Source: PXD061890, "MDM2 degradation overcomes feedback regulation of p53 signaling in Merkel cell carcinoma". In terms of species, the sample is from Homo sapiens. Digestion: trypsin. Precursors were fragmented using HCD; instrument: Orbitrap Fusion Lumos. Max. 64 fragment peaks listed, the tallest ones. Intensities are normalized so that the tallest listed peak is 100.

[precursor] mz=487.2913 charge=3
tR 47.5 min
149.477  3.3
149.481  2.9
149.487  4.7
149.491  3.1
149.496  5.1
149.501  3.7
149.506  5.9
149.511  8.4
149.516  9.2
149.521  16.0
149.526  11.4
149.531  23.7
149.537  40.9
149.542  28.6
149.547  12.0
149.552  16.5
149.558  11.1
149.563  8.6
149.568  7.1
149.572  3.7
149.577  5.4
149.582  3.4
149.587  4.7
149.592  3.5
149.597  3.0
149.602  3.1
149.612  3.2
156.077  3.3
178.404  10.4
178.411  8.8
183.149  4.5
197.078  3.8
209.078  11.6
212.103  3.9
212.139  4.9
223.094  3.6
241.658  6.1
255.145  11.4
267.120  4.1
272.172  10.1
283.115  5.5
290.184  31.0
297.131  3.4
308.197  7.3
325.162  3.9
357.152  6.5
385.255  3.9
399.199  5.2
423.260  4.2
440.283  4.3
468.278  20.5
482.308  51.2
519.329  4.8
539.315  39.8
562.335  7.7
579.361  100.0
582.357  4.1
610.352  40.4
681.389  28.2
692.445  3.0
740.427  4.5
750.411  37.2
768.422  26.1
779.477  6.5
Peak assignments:
- 272.172: y2 +PR
- 385.255: y3 +L
- 482.308: y4 +P
- 241.658: y4^2
- 579.361: y5 +P
- 290.184: y5^2
- 692.445: y6 +L
- 779.477: y7 +S
- 468.278: b1 +(+304.21)-Y
- 539.315: b2 +A
- 610.352: b3 +A
- 681.389: b4 +A
- 768.422: b5 +S
- 255.145: y2-17
- 562.335: y5-17
- 750.411: b5-18
- 440.283: a1
- 582.357: a3
- 740.427: a5
- 308.197: internal-LPP
Hits: {"(+304.21)-YAAASLPPLPR": "99%"}
Calculated monoisotopic mass: 1458.8519 Da
Share of listed intensity explained: 56%
Bonds covered: 9 of 10
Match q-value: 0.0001
Organism: Homo sapiens
Precursor neutral mass: 1458.852 Da